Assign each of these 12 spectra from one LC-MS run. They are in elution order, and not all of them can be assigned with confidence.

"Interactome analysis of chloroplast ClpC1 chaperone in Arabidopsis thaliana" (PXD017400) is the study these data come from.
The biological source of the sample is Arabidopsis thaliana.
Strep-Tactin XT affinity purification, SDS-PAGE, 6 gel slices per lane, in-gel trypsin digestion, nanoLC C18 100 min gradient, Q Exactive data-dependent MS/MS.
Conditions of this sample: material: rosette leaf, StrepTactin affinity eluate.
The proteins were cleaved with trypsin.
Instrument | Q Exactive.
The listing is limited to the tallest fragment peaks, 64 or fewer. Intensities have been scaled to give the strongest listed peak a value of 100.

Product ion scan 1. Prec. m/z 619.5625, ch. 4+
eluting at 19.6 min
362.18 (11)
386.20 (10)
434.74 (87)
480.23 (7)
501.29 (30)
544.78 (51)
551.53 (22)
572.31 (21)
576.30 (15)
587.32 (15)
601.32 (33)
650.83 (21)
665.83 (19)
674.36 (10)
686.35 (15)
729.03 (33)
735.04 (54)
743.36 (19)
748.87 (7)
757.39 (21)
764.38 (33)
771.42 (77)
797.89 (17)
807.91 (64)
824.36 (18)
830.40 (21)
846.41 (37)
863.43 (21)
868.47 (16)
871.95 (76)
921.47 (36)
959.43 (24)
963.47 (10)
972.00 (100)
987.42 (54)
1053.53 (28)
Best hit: SGQPYTVQTNVFAHGKGDREQR
Conf.: 90%
Formula: C105H163N35O35; Error: +6.4 ppm; Intensity explained: 41%
Fragment ions:
362.18 (11) "unassigned"
386.20 (10) "unassigned"
434.74 (87) "unassigned"
480.23 (7) "unassigned"
501.29 (30) "unassigned"
544.78 (51) "unassigned"
551.53 (22) "y19^4"
572.31 (21) "unassigned"
576.30 (15) "unassigned"
587.32 (15) "unassigned"
601.32 (33) "unassigned"
650.83 (21) "y11^2"
665.83 (19) "unassigned"
674.36 (10) "unassigned"
686.35 (15) "unassigned"
729.03 (33) "unassigned"
735.04 (54) "y19^3"
743.36 (19) "y6-NH3"
748.87 (7) "y13-NH3^2"
757.39 (21) "y13^2"
764.38 (33) "unassigned"
771.42 (77) "unassigned"
797.89 (17) "unassigned"
807.91 (64) "y14^2"
824.36 (18) "unassigned"
830.40 (21) "unassigned"
846.41 (37) "unassigned"
863.43 (21) "y15-NH3^2"
868.47 (16) "unassigned"
871.95 (76) "y15^2"
921.47 (36) "y16^2"
959.43 (24) "unassigned"
963.47 (10) "unassigned"
972.00 (100) "y17^2"
987.42 (54) "unassigned"
1053.53 (28) "y18^2"

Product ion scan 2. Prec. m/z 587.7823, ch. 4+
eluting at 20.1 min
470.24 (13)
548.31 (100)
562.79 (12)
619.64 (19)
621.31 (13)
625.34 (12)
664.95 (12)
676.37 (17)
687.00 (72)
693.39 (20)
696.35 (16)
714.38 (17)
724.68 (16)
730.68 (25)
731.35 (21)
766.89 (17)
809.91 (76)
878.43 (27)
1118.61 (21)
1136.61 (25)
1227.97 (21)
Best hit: GTMTTTHSYTGDQRLLDASHR
Conf.: 90%
Formula: C96H154N32O35S; Error: +1.1 ppm; Intensity explained: 43%
Fragment ions:
470.24 (13) "unassigned"
548.31 (100) "y9^2"
562.79 (12) "unassigned"
619.64 (19) "y16^3"
621.31 (13) "unassigned"
625.34 (12) "unassigned"
664.95 (12) "unassigned"
676.37 (17) "unassigned"
687.00 (72) "y18^3"
693.39 (20) "unassigned"
696.35 (16) "unassigned"
714.38 (17) "unassigned"
724.68 (16) "unassigned"
730.68 (25) "y19^3"
731.35 (21) "unassigned"
766.89 (17) "unassigned"
809.91 (76) "unassigned"
878.43 (27) "y15^2"
1118.61 (21) "unassigned"
1136.61 (25) "unassigned"
1227.97 (21) "unassigned"

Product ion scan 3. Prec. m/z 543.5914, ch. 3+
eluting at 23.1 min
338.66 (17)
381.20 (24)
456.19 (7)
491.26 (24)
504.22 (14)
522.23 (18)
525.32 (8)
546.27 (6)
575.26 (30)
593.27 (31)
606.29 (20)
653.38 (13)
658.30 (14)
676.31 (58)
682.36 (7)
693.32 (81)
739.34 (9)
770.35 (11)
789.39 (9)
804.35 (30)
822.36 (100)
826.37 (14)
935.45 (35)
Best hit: HTPEGATLESDWSAK
Conf.: 99%
Formula: C70H105N19O26; Error: +2.8 ppm; Intensity explained: 81%
Fragment ions:
338.66 (17) "b7-H2O^2"
381.20 (24) "unassigned"
456.19 (7) "unassigned"
491.26 (24) "y4"
504.22 (14) "b5-H2O"
522.23 (18) "b5"
525.32 (8) "unassigned"
546.27 (6) "unassigned"
575.26 (30) "b6-H2O"
593.27 (31) "b6"
606.29 (20) "y5"
653.38 (13) "unassigned"
658.30 (14) "unassigned"
676.31 (58) "b7-H2O"
682.36 (7) "unassigned"
693.32 (81) "y6"
739.34 (9) "unassigned"
770.35 (11) "unassigned"
789.39 (9) "b8-H2O"
804.35 (30) "y7-H2O"
822.36 (100) "y7"
826.37 (14) "unassigned"
935.45 (35) "y8"

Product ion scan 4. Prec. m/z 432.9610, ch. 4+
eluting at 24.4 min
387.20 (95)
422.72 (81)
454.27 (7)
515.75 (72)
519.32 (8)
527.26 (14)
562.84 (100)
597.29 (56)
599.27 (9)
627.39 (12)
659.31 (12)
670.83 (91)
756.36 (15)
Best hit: MEKFYWAPTREDR
Conf.: 90%
Formula: C78H113N21O22S; Error: +3.4 ppm; Intensity explained: 75%
Fragment ions:
387.20 (95) "y6^2"
422.72 (81) "y7^2"
454.27 (7) "unassigned"
515.75 (72) "y8^2"
519.32 (8) "unassigned"
527.26 (14) "unassigned"
562.84 (100) "unassigned"
597.29 (56) "y9^2"
599.27 (9) "internal-PTRED"
627.39 (12) "unassigned"
659.31 (12) "y5-NH3"
670.83 (91) "y10^2"
756.36 (15) "y6-NH3"

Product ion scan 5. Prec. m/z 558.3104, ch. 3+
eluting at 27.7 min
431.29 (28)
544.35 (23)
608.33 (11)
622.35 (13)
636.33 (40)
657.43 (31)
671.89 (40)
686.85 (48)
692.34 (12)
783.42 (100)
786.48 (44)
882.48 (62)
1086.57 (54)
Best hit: DSKVEEAKELIGQVK
Conf.: 90%
Formula: C72H125N19O26; Error: +3.0 ppm; Intensity explained: 30%
Fragment ions:
431.29 (28) "unassigned"
544.35 (23) "y5"
608.33 (11) "unassigned"
622.35 (13) "y11^2"
636.33 (40) "unassigned"
657.43 (31) "y6"
671.89 (40) "y12^2"
686.85 (48) "unassigned"
692.34 (12) "unassigned"
783.42 (100) "unassigned"
786.48 (44) "y7"
882.48 (62) "unassigned"
1086.57 (54) "unassigned"

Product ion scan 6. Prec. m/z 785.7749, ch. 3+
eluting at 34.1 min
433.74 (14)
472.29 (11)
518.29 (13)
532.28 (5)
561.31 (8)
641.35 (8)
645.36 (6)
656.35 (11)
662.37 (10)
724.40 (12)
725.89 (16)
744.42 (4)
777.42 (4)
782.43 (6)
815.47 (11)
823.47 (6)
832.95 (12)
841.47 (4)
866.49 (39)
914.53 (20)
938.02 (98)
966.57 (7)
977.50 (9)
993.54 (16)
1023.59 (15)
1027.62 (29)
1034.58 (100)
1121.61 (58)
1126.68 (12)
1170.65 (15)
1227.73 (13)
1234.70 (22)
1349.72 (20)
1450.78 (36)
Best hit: LAPAQPLTITDLSPAPLHGSSLR
Conf.: 90%
Formula: C105H175N29O32; Error: +3.0 ppm; Intensity explained: 71%
Fragment ions:
433.74 (14) "y8^2"
472.29 (11) "unassigned"
518.29 (13) "unassigned"
532.28 (5) "unassigned"
561.31 (8) "y11^2"
641.35 (8) "internal-PLTITD"
645.36 (6) "unassigned"
656.35 (11) "y6"
662.37 (10) "unassigned"
724.40 (12) "y21^3"
725.89 (16) "y14^2"
744.42 (4) "unassigned"
777.42 (4) "unassigned"
782.43 (6) "y15^2"
815.47 (11) "unassigned"
823.47 (6) "unassigned"
832.95 (12) "y16^2"
841.47 (4) "unassigned"
866.49 (39) "y8"
914.53 (20) "unassigned"
938.02 (98) "y18^2"
966.57 (7) "unassigned"
977.50 (9) "unassigned"
993.54 (16) "y19-NH3^2"
1023.59 (15) "unassigned"
1027.62 (29) "unassigned"
1034.58 (100) "y10"
1121.61 (58) "b11"
1126.68 (12) "unassigned"
1170.65 (15) "unassigned"
1227.73 (13) "unassigned"
1234.70 (22) "b12"
1349.72 (20) "y13"
1450.78 (36) "y14"

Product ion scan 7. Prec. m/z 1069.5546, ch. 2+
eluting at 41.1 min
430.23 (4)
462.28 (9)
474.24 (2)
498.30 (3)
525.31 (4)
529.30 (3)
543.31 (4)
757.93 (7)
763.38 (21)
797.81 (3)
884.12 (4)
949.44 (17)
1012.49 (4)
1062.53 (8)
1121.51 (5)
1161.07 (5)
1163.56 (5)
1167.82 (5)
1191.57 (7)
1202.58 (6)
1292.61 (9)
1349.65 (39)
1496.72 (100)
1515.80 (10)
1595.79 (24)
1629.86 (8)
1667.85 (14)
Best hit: VIATSAVFGTEIWPAAEYGR
Conf.: 90%
Formula: C99H148N24O29; Error: +4.8 ppm; Intensity explained: 71%
Fragment ions:
430.23 (4) "unassigned"
462.28 (9) "unassigned"
474.24 (2) "unassigned"
498.30 (3) "unassigned"
525.31 (4) "b6-H2O"
529.30 (3) "unassigned"
543.31 (4) "b6"
757.93 (7) "unassigned"
763.38 (21) "y7"
797.81 (3) "unassigned"
884.12 (4) "unassigned"
949.44 (17) "y8"
1012.49 (4) "unassigned"
1062.53 (8) "y9"
1121.51 (5) "unassigned"
1161.07 (5) "unassigned"
1163.56 (5) "unassigned"
1167.82 (5) "unassigned"
1191.57 (7) "y10"
1202.58 (6) "unassigned"
1292.61 (9) "y11"
1349.65 (39) "y12"
1496.72 (100) "y13"
1515.80 (10) "unassigned"
1595.79 (24) "y14"
1629.86 (8) "unassigned"
1667.85 (14) "unassigned"

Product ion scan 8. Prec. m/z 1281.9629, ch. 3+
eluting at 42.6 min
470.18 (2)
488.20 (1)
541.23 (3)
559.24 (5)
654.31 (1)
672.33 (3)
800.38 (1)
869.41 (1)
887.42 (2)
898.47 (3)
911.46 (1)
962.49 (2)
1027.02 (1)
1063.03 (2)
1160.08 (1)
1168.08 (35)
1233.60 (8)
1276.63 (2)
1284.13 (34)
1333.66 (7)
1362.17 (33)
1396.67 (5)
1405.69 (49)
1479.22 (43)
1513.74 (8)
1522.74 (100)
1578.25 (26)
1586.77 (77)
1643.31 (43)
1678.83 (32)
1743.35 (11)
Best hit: SAAEEALQSFSGVTMPNAEQPFRLNWASFSTGEKR
Conf.: 90%
Formula: C168H255N47O55S; Error: +9.0 ppm; Intensity explained: 99%
Fragment ions:
470.18 (2) "b5-H2O"
488.20 (1) "b5"
541.23 (3) "b6-H2O"
559.24 (5) "b6"
654.31 (1) "b7-H2O"
672.33 (3) "b7"
800.38 (1) "b8"
869.41 (1) "b9-H2O"
887.42 (2) "b9"
898.47 (3) "y15^2"
911.46 (1) "y8"
962.49 (2) "y16^2"
1027.02 (1) "y17^2"
1063.03 (2) "unassigned"
1160.08 (1) "unassigned"
1168.08 (35) "y20^2"
1233.60 (8) "y21^2"
1276.63 (2) "unassigned"
1284.13 (34) "y22^2"
1333.66 (7) "y23^2"
1362.17 (33) "y24^2"
1396.67 (5) "y25-H2O^2"
1405.69 (49) "y25^2"
1479.22 (43) "y26^2"
1513.74 (8) "y27-H2O^2"
1522.74 (100) "y27^2"
1578.25 (26) "y28-NH3^2"
1586.77 (77) "y28^2"
1643.31 (43) "y29^2"
1678.83 (32) "y30^2"
1743.35 (11) "y31^2"

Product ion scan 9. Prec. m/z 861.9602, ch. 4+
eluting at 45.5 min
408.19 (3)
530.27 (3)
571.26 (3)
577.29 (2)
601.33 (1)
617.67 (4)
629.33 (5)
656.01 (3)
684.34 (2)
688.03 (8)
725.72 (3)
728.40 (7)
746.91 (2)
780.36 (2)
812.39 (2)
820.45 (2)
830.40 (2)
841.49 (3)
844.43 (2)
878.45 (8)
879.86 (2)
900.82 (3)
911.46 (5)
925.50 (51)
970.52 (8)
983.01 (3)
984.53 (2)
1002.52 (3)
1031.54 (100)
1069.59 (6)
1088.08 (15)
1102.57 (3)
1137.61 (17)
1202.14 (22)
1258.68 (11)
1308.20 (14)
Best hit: GGSPGDLFVVIEVIPDPILKRDDTNILYTC[+57.0215]K
Conf.: 90%
Formula: C155H250N38O48S; Error: +3.1 ppm; Intensity explained: 81%
Fragment ions:
408.19 (3) "y3"
530.27 (3) "unassigned"
571.26 (3) "y4"
577.29 (2) "unassigned"
601.33 (1) "unassigned"
617.67 (4) "unassigned"
629.33 (5) "internal-PGDLFV"
656.01 (3) "unassigned"
684.34 (2) "y5"
688.03 (8) "y17^3"
725.72 (3) "y18^3"
728.40 (7) "unassigned"
746.91 (2) "unassigned"
780.36 (2) "unassigned"
812.39 (2) "b9-H2O"
820.45 (2) "unassigned"
830.40 (2) "b9"
841.49 (3) "unassigned"
844.43 (2) "unassigned"
878.45 (8) "unassigned"
879.86 (2) "unassigned"
900.82 (3) "unassigned"
911.46 (5) "y7"
925.50 (51) "y15^2"
970.52 (8) "unassigned"
983.01 (3) "y16^2"
984.53 (2) "unassigned"
1002.52 (3) "unassigned"
1031.54 (100) "y17^2"
1069.59 (6) "unassigned"
1088.08 (15) "y18^2"
1102.57 (3) "unassigned"
1137.61 (17) "y19^2"
1202.14 (22) "y20^2"
1258.68 (11) "y21^2"
1308.20 (14) "y22^2"

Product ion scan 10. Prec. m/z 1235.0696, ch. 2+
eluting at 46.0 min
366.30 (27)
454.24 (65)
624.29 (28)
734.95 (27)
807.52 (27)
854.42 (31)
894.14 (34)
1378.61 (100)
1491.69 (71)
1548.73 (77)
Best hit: GAFDTSLDNGIDFFDTAEVYGSK
Conf.: 60%
Fragment ions:
366.30 (27) "unassigned"
454.24 (65) "unassigned"
624.29 (28) "unassigned"
734.95 (27) "unassigned"
807.52 (27) "unassigned"
854.42 (31) "y8"
894.14 (34) "unassigned"
1378.61 (100) "y12"
1491.69 (71) "y13"
1548.73 (77) "y14"

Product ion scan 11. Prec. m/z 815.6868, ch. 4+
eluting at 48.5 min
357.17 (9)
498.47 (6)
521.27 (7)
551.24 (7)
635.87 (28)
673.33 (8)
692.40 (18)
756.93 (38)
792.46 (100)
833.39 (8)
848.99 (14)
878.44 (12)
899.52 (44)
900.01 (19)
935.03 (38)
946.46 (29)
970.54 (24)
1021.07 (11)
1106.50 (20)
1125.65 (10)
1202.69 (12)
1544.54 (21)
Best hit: EDVRDAFIC[+57.0215]LTAATLAELPAGSVVGTASLRR
Conf.: 90%
Formula: C140H235N41O46S; Error: +4.6 ppm; Intensity explained: 77%
Fragment ions:
357.17 (9) "unassigned"
498.47 (6) "unassigned"
521.27 (7) "unassigned"
551.24 (7) "unassigned"
635.87 (28) "y13^2"
673.33 (8) "unassigned"
692.40 (18) "y14^2"
756.93 (38) "y15^2"
792.46 (100) "y16^2"
833.39 (8) "b7"
848.99 (14) "y17^2"
878.44 (12) "unassigned"
899.52 (44) "y18^2"
900.01 (19) "unassigned"
935.03 (38) "y19^2"
946.46 (29) "b8"
970.54 (24) "y20^2"
1021.07 (11) "y21^2"
1106.50 (20) "b9"
1125.65 (10) "unassigned"
1202.69 (12) "unassigned"
1544.54 (21) "unassigned"

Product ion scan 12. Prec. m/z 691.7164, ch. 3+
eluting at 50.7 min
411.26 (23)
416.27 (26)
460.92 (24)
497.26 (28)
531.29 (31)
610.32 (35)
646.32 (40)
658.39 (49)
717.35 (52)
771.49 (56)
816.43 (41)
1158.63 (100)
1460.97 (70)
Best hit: KPISLETLFEVVADDLQR
Conf.: 90%
Formula: C93H153N23O30; Error: +5.8 ppm; Intensity explained: 54%
Fragment ions:
411.26 (23) "internal-PISL"
416.27 (26) "y3"
460.92 (24) "unassigned"
497.26 (28) "unassigned"
531.29 (31) "y4"
610.32 (35) "unassigned"
646.32 (40) "y5"
658.39 (49) "unassigned"
717.35 (52) "y6"
771.49 (56) "unassigned"
816.43 (41) "y7"
1158.63 (100) "b10"
1460.97 (70) "unassigned"